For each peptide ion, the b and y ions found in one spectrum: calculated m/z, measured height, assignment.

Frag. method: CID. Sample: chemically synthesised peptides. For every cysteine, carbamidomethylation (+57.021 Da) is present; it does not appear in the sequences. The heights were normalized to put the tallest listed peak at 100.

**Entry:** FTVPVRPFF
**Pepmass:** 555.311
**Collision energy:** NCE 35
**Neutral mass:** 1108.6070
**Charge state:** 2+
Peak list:
249.123 6 b2
348.192 9 b3
381.719 15 y6++
431.253 36 y7++
544.313 7 b5
566.309 11 y4
762.430 100 y6
861.498 8 y7

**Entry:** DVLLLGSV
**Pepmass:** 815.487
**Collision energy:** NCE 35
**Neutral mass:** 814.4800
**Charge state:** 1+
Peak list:
328.187 11 b3
375.224 3 y4
441.271 22 b4
488.308 11 y5
554.355 35 b5
601.392 8 y6
611.376 33 b6
698.408 100 b7

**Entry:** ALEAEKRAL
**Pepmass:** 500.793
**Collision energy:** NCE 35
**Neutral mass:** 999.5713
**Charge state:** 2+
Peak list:
185.128 27 b2
203.139 4 y2
244.171 4 y4++
308.692 6 y5++
314.171 15 b3
321.676 2 b6++
344.211 22 y6++
359.240 29 y3
385.208 15 b4
399.727 100 b7++
408.732 85 y7++
435.246 18 b8++
465.274 38 y8++
487.335 72 y4
514.251 9 b5
616.378 40 y5
642.346 26 b6
687.415 81 y6
798.447 10 b7
816.457 47 y7

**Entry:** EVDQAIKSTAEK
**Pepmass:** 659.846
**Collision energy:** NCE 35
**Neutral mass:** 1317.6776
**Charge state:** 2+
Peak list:
276.155 9 y2
344.145 2 b3
347.193 11 y3
392.714 2 b7++
424.248 1 y8++
436.230 3 b8++
448.240 18 y4
472.204 87 b4
522.272 1 b10++
535.272 81 y5
543.241 3 b5
545.791 2 y10++
586.793 2 b11++
595.325 2 y11++
784.420 38 b7
847.488 100 y8
871.452 8 b8
972.500 7 b9
1043.537 17 b10
1172.579 33 b11